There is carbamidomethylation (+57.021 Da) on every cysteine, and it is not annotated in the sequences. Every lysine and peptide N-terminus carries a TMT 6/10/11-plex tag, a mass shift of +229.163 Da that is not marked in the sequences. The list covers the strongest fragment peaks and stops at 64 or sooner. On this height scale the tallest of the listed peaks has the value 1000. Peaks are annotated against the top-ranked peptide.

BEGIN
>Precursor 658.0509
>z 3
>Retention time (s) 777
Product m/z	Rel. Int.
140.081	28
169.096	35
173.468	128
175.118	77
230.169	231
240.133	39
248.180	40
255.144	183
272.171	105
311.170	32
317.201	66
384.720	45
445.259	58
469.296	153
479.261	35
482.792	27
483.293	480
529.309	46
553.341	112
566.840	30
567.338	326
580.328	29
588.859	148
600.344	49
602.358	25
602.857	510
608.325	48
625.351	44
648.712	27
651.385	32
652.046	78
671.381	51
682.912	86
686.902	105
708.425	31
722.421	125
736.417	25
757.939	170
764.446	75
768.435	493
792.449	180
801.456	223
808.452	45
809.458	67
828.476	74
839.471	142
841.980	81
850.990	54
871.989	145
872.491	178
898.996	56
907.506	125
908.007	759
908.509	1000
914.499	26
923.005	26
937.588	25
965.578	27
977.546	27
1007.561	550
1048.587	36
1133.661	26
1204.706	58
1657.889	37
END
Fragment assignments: 175.12 y1; 272.17 y2; 529.31 y5; 600.34 y6; 671.38 y7; 768.44 y8; 384.72 y8 2+; 839.47 y9; 1007.56 y11; 682.91 y12 2+; 764.45 y13 2+; 828.48 y14 2+; 317.20 b1; 445.26 b2; 608.33 b3; 965.58 b4; 483.29 b4 2+; 1133.66 b6; 567.34 b6 2+; 1204.71 b7; 602.86 b7 2+; 651.39 b8 2+; 686.90 b9 2+; 722.42 b10 2+; 757.94 b11 2+; 801.46 b12 2+; 850.99 b13 2+; 255.14 y2-NH3; 792.45 b12-H2O 2+; 841.98 b13-H2O 2+; 580.33 a3; 937.59 a4; 652.05 p-H2O 3+; 169.10 internal-PA; 240.13 internal-PAA; 311.17 internal-AAPA; 479.26 internal-PAAPAA; 230.17 cleaved tag
Candidates:
#1 SQYKPAAPAAASVPR: 0.99
Mods: only the fixed ones
Error: +0.1 ppm
Share of listed intensity explained: 60%
Protein: Aminopeptidase (CTHT_0020550, G0S3C8)
Residues: 116-130
Protein's organism: Chaetomium thermophilum
Order not shown by the fragments: P5-A6

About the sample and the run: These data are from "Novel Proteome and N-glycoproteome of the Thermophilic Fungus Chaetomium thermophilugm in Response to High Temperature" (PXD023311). Sample origin: Thermochaetoides thermophila. Protease for the digest: trypsin. Run on Q Exactive Plus, fragmented with HCD.